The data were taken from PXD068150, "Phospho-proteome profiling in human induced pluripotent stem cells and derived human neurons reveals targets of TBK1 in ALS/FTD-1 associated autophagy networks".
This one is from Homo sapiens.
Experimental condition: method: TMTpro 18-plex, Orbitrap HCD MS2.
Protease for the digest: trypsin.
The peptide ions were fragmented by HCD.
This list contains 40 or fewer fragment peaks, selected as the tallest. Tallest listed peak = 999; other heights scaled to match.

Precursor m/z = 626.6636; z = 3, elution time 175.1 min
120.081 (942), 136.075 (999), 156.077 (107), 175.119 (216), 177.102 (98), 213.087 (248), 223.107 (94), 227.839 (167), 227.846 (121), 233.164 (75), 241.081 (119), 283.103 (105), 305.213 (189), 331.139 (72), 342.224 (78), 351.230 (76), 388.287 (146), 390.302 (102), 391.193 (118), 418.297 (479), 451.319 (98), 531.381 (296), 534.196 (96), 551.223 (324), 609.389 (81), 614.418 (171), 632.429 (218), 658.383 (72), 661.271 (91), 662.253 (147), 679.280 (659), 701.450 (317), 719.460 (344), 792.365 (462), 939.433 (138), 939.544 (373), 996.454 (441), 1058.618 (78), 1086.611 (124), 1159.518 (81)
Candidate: [TMTpro]-LLTSYGFIQC[Carbamidomethyl]SER (very high)
Modified residues: a TMTpro tag on the N-terminus and carbamidomethylation on C10; Calculated mass: 1876.9678 Da; Precursor mass error: +0.6 ppm; Matched intensity: 82%; Bond coverage: 11 of 12; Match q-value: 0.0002; Organism: Homo sapiens; Precursor neutral mass: 1876.969 Da; Order not fixed by the main ion series: S11-E12
Peak assignments:
120.081 942 Imm-F
136.075 999 Imm-Y
156.077 107 unknown
175.119 216 y1
177.102 98 unknown
213.087 248 unknown
223.107 94 unknown
227.839 167 unknown
227.846 121 unknown
233.164 75 unknown
241.081 119 unknown
283.103 105 unknown
305.213 189 intact tag
331.139 72 y5-H2O++
342.224 78 unknown
351.230 76 unknown
388.287 146 unknown
390.302 102 a1
391.193 118 y3
418.297 479 b1
451.319 98 unknown
531.381 296 b2
534.196 96 y4-NH3
551.223 324 y4
609.389 81 unknown
614.418 171 b3-H2O
632.429 218 b3
658.383 72 unknown
661.271 91 y5-H2O
662.253 147 y5-NH3
679.280 659 y5
701.450 317 b4-H2O
719.460 344 b4
792.365 462 y6
939.433 138 y7
939.544 373 b6
996.454 441 y8
1058.618 78 a7
1086.611 124 b7
1159.518 81 y9